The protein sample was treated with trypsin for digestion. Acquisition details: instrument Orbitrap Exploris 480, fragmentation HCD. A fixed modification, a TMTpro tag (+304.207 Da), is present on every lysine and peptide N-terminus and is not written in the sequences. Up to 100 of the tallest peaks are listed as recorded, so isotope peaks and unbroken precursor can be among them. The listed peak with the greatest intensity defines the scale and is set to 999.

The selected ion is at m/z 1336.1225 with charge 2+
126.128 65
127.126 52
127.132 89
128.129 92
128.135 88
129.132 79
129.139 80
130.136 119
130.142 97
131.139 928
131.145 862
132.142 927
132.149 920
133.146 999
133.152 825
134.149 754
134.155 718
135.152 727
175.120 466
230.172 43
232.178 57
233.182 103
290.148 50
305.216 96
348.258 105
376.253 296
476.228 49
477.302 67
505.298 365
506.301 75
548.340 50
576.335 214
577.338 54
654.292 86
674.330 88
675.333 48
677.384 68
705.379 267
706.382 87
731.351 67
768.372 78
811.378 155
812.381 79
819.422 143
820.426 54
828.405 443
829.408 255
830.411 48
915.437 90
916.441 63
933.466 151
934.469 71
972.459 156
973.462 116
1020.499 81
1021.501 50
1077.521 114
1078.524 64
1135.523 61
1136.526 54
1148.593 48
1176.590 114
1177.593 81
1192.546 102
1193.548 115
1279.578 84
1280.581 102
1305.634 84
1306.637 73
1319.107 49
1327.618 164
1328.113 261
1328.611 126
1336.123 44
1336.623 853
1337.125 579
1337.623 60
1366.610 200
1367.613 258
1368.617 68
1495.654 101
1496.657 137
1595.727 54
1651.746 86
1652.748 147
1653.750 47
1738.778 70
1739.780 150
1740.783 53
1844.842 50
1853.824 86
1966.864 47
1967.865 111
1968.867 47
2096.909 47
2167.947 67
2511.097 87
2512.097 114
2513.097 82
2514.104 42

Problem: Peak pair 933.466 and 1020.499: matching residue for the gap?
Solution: Gap of 87.033 observed, consistent with residue mass 87.032 for serine (S).

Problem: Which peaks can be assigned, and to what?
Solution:
175.12	y1 +R
290.15	y2 +D
476.23	y3 +W
674.33	y5 +PT
731.35	y6 +G
828.41	y7 +P
915.44	y8 +S
972.46	y9 +G
1135.52	y10 +Y
1192.55	y11 +G
1279.58	y12 +S
1366.61	y13 +S
1495.65	y14 +E
1651.75	y16 +GV
1738.78	y17 +S
1966.86	y19 +NN
376.25	b1 +A
505.30	b2 +E
576.34	b3 +A
705.38	b4 +E
819.42	b5 +N
933.47	b6 +N
1020.50	b7 +S
1077.52	b8 +G
1176.59	b9 +V
1305.63	b10 +E
811.38	y7-NH3
1739.78	b15-NH3
348.26	a1
477.30	a2
548.34	a3
677.38	a4
1148.59	a9
1327.62	prec-NH3²⁺
1336.12	prec²⁺
654.29	internal PGPTWD
305.22	whole tag
126.13	tag reporter
127.13	tag reporter
127.13	tag reporter
128.13	tag reporter
128.14	tag reporter
129.13	tag reporter
129.14	tag reporter
130.14	tag reporter
130.14	tag reporter
131.14	tag reporter
131.15	tag reporter
132.14	tag reporter
132.15	tag reporter
133.15	tag reporter
133.15	tag reporter
134.15	tag reporter
134.16	tag reporter
135.15	tag reporter
506.30	b2+i
577.34	b3+i
675.33	y5+i
706.38	b4+i
812.38	y7-NH3+i
820.43	b5+i
829.41	y7+i
830.41	y7+2i
916.44	y8+i
934.47	b6+i
973.46	y9+i
1021.50	b7+i
1078.52	b8+i
1136.53	y10+i
1177.59	b9+i
1193.55	y11+i
1280.58	y12+i
1306.64	b10+i
1328.11	prec-NH3²⁺+i
1328.61	prec-NH3²⁺+2i
1367.61	y13+i
1368.62	y13+2i
1496.66	y14+i
1652.75	y16+i
1653.75	y16+2i
1740.78	b15-NH3+i

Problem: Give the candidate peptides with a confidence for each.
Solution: AEAENNSGVESSGYGSPGPTWDR (near certain, 99%)

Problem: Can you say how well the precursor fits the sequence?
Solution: The theoretical value, m/z 1336.1132, yields a relative error of +7.0 ppm.

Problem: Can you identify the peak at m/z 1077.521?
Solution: What appears at m/z 1077.521 is b8, namely the first 8 residues (AEAENNSG), charge 1+.

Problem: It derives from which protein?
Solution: Isoform 2 of ATP-dependent RNA helicase A (Dhx9, O70133-2), residues 122 to 144; it is shared, with other genes numbering 1.